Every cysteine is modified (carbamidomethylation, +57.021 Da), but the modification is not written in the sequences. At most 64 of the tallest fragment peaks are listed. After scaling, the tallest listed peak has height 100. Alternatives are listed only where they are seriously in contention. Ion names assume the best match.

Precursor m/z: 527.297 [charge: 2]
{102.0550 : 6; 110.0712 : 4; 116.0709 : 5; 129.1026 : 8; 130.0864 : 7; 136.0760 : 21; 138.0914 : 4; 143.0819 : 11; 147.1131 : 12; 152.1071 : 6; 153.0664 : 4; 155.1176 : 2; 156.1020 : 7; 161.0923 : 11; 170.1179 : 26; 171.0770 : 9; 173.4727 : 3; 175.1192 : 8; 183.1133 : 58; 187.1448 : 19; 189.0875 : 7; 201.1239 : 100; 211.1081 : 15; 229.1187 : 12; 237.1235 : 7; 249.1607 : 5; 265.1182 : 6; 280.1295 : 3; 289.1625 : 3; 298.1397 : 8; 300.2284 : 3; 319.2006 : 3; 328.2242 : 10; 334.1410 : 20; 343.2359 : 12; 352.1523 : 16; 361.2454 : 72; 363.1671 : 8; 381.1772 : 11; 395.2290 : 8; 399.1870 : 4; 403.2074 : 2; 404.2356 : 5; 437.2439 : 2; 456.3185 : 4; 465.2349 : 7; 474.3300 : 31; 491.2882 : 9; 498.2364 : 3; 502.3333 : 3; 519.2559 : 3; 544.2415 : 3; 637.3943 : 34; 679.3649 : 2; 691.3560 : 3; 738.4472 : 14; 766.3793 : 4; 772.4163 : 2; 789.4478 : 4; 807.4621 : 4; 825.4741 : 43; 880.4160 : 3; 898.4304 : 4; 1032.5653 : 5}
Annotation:
147.1131 y1 +K
361.2454 y2 +K[hydroxyisobutyryl]
474.3300 y3 +I
637.3943 y4 +Y
319.2006 y4^2
738.4472 y5 +T
825.4741 y6 +S
229.1187 b2 +EV
129.1026 y1-18
130.0864 y1-17
343.2359 y2-18
456.3185 y3-18
807.4621 y6-18
404.2356 y6-18^2
211.1081 b2-18
298.1397 b3-18
399.1870 b4-18
102.0550 a1
201.1239 a2
161.0923 int. ST-28
171.0770 int. ST-18
189.0875 int. ST
237.1235 int. TY-28
265.1182 int. TY
300.2284 int. IK[hydroxyisobutyryl]-28
328.2242 int. IK[hydroxyisobutyryl]
334.1410 int. STY-18
352.1523 int. STY
465.2349 int. STYI
491.2882 int. YIK[hydroxyisobutyryl]
136.0760 imm Y
Best hit: EVSTYIK[hydroxyisobutyryl]K (prob. 90%)
Mods: hydroxyisobutyrylation on K7
Monoisotopic mass: 1052.5754 Da
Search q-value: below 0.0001
Protein: Elongation factor 1-alpha 1 (Eef1a1, P10126)
Residues: 173-180
Measured neutral mass: 1052.579 Da

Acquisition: The sample was sourced from Mus musculus. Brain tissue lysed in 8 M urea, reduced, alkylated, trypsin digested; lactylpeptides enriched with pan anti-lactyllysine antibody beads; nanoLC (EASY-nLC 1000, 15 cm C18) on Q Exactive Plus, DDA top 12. The peptides come from proteins digested with trypsin. The instrument was Q Exactive Plus, and the fragmentation method was HCD.